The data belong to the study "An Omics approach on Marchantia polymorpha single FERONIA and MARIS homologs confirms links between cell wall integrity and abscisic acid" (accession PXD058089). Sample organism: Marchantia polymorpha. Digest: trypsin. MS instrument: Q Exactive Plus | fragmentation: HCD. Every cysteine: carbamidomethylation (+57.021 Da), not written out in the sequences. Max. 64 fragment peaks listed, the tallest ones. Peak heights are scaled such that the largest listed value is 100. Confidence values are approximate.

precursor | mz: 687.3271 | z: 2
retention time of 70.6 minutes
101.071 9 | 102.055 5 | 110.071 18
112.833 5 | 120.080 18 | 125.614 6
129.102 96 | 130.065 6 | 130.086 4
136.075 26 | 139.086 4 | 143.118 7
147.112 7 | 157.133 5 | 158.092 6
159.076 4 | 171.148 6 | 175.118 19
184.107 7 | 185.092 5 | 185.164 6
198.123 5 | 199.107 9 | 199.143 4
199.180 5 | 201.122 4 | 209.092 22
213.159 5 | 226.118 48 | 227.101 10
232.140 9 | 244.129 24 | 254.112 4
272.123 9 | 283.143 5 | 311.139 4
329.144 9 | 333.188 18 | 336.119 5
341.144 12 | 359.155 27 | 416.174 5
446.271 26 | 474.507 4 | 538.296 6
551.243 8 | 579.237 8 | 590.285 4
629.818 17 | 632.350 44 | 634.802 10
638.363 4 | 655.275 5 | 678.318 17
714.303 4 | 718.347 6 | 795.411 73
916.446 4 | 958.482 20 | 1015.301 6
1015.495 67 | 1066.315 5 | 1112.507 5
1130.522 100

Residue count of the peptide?
Residues: 11.

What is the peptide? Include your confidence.
- DKDGYYWLTGR: very strong

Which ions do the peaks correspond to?
| m/z | ion |
|---|---|
| 175.12 | y1 |
| 232.14 | y2 |
| 333.19 | y3 |
| 446.27 | y4 |
| 632.35 | y5 |
| 795.41 | y6 |
| 958.48 | y7 |
| 1015.50 | y8 |
| 1130.52 | y9 |
| 629.82 | y10^2+ |
| 244.13 | b2 |
| 359.16 | b3 |
| 416.17 | b4 |
| 579.24 | b5 |
| 158.09 | y1-17 |
| 1112.51 | y9-18 |
| 226.12 | b2-18 |
| 227.10 | b2-17 |
| 341.14 | b3-18 |
| 551.24 | a5 |
| 678.32 | parent-18^2+ |
| 159.08 | int. TG |
| 336.12 | int. DGY |
| 136.08 | immonium Y |